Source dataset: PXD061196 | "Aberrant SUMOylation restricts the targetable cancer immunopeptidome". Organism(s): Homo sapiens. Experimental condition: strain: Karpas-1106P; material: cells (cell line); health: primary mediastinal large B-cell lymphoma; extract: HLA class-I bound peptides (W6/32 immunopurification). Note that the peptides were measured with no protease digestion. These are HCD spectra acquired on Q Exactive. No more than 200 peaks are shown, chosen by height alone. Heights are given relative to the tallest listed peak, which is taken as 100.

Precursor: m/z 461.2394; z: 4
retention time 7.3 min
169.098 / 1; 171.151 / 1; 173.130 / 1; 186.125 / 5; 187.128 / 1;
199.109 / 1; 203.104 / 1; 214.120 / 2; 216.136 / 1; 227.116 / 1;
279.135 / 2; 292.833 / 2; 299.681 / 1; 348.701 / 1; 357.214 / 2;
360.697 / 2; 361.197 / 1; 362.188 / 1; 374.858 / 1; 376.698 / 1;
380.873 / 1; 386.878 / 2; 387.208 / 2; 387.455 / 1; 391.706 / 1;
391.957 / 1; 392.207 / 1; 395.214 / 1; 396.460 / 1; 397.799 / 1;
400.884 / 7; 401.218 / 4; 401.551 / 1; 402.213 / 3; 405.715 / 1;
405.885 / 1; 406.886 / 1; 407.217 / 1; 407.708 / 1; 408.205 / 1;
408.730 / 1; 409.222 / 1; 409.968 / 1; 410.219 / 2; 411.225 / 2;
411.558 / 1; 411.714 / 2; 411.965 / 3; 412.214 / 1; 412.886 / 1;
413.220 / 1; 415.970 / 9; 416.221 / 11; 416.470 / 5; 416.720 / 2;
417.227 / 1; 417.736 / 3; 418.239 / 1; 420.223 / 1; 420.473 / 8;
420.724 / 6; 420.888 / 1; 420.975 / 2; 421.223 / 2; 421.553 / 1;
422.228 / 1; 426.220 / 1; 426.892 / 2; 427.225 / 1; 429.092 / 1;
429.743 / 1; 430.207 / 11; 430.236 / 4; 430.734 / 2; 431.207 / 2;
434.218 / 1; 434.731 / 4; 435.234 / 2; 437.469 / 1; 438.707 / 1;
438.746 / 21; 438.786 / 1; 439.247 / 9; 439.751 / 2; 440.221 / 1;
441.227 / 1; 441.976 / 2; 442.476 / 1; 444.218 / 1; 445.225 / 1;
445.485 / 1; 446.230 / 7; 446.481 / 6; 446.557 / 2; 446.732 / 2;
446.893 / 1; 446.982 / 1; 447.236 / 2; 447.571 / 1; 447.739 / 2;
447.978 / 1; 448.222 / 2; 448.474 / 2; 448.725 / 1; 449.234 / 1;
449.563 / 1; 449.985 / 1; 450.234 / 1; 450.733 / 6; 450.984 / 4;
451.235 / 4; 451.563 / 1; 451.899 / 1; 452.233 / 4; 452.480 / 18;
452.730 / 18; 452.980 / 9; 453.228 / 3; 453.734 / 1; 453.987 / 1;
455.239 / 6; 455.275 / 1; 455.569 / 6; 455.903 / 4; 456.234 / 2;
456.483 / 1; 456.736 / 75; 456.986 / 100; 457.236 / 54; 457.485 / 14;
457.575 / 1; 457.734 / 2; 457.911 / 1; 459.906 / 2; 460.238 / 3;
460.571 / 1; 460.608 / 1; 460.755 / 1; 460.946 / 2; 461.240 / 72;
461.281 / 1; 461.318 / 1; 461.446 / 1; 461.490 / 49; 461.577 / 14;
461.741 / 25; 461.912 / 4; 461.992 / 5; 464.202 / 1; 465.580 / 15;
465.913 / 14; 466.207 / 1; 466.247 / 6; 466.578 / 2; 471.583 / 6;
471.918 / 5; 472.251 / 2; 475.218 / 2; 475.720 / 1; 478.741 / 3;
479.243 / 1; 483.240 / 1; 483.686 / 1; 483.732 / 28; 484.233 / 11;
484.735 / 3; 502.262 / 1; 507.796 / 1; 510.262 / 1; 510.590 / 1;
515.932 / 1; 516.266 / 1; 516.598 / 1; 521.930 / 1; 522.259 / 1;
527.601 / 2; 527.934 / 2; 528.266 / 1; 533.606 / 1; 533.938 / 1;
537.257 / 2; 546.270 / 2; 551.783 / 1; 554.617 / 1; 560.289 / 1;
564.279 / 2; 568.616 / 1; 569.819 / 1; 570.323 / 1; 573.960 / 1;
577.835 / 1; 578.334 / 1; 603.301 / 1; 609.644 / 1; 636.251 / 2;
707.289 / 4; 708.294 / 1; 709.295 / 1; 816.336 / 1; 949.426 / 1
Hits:
- SRGEHRQDRRERPY: secure
PTMs: none; Chemical formula: C74H120N32O24; Calculated mass: 1840.9153 Da; Mass error: +7.1 ppm; Explained intensity: 52%; Backbone bonds with an ion: 8 of 13; Protein match: RNA-binding protein FUS (FUS, P35637); Taxon: Homo sapiens; Observed mass: 1840.928 Da; Order taken from the database: S1-R2, G3-E4, H5-R6, E11-R12, P13-Y14
Fragment ions:
ion	m/z
p-17^4+	456.986
p-18^4+	456.736
p^4+	461.240
p-17^4+ isotope	457.236
b8^2+	483.732
y6^2+	438.746
p-17^4+ 2nd isotope	457.485
b8^2+ isotope	484.233
b4	430.207
y6^2+ isotope	439.247
y10^3+	471.583
y10^3+ isotope	471.918
y6-17^2+	430.236
a4	402.213
b8^2+ 2nd isotope	484.735
b8-17^2+	475.218
y6-17^2+ isotope	430.734
y10^3+ 2nd isotope	472.251
p-17^4+ 3rd isotope	457.734
b4 isotope	431.207
b10^3+	426.892
y6^2+ 2nd isotope	439.751
y5^2+	360.697
y4-18	546.270
y6^3+	292.833
y4	564.279
int(HRQD)	537.257
y2	279.135
b2-17	227.116
b10^3+ isotope	427.225
y12^3+	533.606
y3-18	417.227
b7^2+	426.220
y5^2+ isotope	361.197
b6^2+	362.188
y6-18^2+	429.743
b8-17^2+ isotope	475.720
y8^2+	560.289
y12^3+ isotope	533.938
b9^3+	374.858
int(HRQ)	422.228
b8-17	949.426